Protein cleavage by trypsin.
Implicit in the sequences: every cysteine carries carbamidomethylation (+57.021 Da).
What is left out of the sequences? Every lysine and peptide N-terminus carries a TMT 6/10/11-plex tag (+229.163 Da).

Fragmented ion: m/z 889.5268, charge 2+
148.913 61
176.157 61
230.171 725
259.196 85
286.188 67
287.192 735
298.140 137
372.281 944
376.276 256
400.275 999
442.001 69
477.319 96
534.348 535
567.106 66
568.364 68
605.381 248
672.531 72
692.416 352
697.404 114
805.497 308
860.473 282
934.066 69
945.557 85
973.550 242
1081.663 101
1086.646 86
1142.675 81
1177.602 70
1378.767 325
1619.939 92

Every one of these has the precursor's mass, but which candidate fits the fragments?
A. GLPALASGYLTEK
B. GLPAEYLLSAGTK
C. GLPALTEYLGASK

B
Compare the matched b and y ions: 5 for A, 15 for B and 6 for C.

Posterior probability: 0.99
Marked peaks:
- b2, 400.275
- a2, 372.281
- b1, 287.192
- tag ion, 230.171
- y3, 534.348
- y5, 692.416
- y11, 1378.767
- y6, 805.497
- b6, 860.473
- y1, 376.276
- y4, 605.381
- b7, 973.550
- PAE internal, 298.140
- b5, 697.404
- y8, 1081.663
- y2, 477.319
- b8, 1086.646
- a1, 259.196
- a7, 945.557
- b4, 568.364